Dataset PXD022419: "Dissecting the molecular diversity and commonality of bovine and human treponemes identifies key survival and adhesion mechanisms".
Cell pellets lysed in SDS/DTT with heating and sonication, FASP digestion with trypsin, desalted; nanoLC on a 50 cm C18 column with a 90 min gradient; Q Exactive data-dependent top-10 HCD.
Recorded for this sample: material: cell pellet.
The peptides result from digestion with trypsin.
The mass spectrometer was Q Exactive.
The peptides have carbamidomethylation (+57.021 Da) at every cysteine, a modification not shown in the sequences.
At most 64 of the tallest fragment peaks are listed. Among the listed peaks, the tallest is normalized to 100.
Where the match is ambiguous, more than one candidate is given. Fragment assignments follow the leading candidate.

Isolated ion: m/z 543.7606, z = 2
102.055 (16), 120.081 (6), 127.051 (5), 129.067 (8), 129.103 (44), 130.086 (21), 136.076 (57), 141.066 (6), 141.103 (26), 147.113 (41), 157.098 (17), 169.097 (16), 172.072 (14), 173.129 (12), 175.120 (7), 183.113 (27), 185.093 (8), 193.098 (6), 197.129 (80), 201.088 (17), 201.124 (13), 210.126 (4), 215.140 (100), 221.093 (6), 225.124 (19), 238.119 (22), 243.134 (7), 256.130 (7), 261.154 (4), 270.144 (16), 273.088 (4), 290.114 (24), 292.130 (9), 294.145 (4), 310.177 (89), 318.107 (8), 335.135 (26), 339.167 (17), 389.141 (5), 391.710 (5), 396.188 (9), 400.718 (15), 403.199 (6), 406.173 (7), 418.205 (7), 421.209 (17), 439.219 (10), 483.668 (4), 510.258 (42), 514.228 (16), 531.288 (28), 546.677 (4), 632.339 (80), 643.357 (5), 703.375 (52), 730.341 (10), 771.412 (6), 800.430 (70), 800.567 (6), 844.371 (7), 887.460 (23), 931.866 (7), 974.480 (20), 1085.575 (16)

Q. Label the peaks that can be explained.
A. 102.055 a1, 129.103 y1-H2O, 130.086 y1-NH3, 136.076 imm Y, 147.113 y1, 215.140 a2, 225.124 b2-H2O, 243.134 b2, 292.130 int(GYA), 310.177 y2, 335.135 int(NGY), 339.167 b3-H2O, 396.188 b4-H2O, 406.173 int(NGYA), 421.209 y3-H2O, 439.219 y3, 510.258 y4, 730.341 y6

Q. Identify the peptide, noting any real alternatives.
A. ELNGYAEYK
Match probability: 0.99